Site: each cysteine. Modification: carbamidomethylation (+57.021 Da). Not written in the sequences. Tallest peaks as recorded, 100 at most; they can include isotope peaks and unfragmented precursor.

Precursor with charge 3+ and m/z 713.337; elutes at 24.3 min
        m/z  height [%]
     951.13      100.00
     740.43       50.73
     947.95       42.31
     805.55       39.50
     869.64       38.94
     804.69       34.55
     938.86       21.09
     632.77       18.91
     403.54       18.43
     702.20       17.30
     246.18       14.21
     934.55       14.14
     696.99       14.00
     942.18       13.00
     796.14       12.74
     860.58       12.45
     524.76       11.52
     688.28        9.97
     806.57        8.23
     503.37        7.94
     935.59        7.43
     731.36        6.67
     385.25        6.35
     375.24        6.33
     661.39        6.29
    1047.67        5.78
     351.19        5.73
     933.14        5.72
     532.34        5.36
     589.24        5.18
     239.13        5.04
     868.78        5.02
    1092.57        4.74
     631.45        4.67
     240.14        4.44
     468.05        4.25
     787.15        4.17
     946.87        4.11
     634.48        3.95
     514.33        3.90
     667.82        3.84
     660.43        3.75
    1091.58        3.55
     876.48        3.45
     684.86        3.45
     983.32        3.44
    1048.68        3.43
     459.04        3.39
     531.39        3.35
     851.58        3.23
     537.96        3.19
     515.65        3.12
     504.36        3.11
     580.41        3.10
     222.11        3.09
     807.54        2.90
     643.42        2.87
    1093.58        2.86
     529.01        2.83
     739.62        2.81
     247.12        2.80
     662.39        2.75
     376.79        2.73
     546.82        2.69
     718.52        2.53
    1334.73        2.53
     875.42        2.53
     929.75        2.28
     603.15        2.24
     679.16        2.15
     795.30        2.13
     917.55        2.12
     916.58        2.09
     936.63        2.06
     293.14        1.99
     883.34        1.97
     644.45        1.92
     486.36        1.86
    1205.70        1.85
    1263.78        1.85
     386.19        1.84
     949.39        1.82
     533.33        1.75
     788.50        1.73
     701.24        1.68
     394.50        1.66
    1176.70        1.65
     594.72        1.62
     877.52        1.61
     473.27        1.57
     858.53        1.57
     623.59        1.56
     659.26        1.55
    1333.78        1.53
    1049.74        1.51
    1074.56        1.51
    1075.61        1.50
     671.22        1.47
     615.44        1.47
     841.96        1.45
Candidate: QKYE(-h2o)ESQSELESSQKEAR
Confidence in the match: 0.25
Runners-up: QKYEE(-h2o)SQSELESSQKEAR, probability 0.20
These differ only in where the modification sits.
Matched peaks under the best match: 246.18 -> y2 +AR | 375.24 -> y3 +E | 503.37 -> y4 +K | 631.45 -> y5 +Q | 718.52 -> y6 +S | 805.55 -> y7 +S | 403.54 -> y7^2 | 934.55 -> y8 +E | 1047.67 -> y9 +L | 524.76 -> y9^2 | 1176.70 -> y10 +E | 632.77 -> y11^2 +S | 804.69 -> y14^2 +ESQ | 531.39 -> b4 | 660.43 -> b5 +E | 875.42 -> b7 +SQ | 1091.58 -> b9 +SE | 916.58 -> y8-H2O | 796.14 -> y14-NH3^2 | 514.33 -> b4-NH3 | 643.42 -> b5-NH3 | 702.20 -> b12-H2O^2 or b12-NH3^2 | 504.36 -> y4 M+1 | 806.57 -> y7 M+1 | 935.59 -> y8 M+1 | 1048.68 -> y9 M+1

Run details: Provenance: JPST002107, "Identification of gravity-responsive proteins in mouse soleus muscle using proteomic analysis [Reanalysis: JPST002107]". Organism of origin: Mus musculus. Recorded for this sample: strain: C57BL/6J; material: soleus muscle; treatment: hindlimb unloading. Digest: trypsin. For these measurements the instrument was LTQ Orbitrap Elite. MS2 resolution: low (0.5 m/z tolerance).